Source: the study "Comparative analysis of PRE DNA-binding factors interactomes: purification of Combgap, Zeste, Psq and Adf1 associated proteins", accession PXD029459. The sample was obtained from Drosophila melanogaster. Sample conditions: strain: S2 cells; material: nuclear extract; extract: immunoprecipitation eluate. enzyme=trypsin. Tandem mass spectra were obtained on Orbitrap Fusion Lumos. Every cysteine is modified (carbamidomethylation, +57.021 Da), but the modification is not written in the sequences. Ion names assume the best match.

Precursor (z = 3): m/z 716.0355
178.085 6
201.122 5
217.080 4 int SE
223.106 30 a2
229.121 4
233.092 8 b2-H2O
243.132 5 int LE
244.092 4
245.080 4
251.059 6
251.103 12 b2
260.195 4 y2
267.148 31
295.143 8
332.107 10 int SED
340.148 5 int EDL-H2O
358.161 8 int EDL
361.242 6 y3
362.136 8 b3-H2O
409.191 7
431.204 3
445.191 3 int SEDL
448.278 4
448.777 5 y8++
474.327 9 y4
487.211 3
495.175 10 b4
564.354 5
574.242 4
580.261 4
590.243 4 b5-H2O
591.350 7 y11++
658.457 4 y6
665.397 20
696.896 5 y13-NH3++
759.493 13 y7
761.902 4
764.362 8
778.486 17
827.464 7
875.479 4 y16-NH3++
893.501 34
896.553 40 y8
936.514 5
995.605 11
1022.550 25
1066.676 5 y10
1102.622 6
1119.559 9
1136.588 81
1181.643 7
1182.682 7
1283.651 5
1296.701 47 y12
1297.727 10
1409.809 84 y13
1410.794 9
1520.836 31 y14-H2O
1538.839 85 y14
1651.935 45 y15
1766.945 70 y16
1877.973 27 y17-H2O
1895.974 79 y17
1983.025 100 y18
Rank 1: YSEDLELDDAVHTAILTLK
Match probability: 0.99
Lower-ranked matches: nothing close
Elemental formula: C95H152N22O34; Error: +0.3 ppm; Explained intensity: 68%; Cleavages seen: 15 of 18; Organism: Drosophila melanogaster; Precursor neutral mass: 2145.085 Da; Order not shown by the fragments: A10-V11, A14-I15, L18-K19